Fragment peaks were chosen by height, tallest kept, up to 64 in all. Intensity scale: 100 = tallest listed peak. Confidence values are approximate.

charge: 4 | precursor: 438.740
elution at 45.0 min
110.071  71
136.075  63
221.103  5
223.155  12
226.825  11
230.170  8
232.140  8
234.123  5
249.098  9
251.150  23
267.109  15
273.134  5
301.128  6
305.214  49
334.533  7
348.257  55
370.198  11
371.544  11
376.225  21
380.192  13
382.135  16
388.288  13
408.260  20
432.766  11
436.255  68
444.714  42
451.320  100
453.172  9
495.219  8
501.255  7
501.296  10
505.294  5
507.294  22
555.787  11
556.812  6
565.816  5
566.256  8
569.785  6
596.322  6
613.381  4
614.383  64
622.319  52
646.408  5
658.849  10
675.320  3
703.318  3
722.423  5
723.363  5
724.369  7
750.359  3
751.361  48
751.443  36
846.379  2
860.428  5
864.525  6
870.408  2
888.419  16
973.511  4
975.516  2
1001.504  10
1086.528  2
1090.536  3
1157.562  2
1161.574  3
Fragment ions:
ion	m/z
imm H	110.071
imm Y	136.075
internal EH-H2O	249.098
y3+++	251.150
internal EH	267.109
internal HY-CO	273.134
internal HY	301.128
whole tag	305.214
y5+++	334.533
y3++	376.225
b7+++	380.192
internal DEH	382.135
a1	408.260
y4++	432.766
b1	436.255
b5++	444.714
y1	451.320
internal ADEH	453.172
internal DEHL	495.219
b6++	501.255
y5++	501.296
b2	507.294
y6-H2O++	556.812
y6++	565.816
b7++	569.785
y2	614.383
b3	622.319
y8++	658.849
a4	723.363
b4	751.361
y3	751.443
a5	860.428
y4	864.525
b5-H2O	870.408
b5	888.419
a6	973.511
b6	1001.504
Rank 1: [+304.2071]-MADEHLHYK[+304.2071]
Probability correct: 99%
Not ruled out: none in contention
Elemental formula: C66[13C]14H124N16[15N]4O21S | Monoisotopic mass: 1750.9322 Da | Explained intensity: 80% | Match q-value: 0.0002 | Residues the ladder does not order: none

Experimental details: For digestion, trypsin was used. Instrument for these spectra: Orbitrap Fusion Lumos.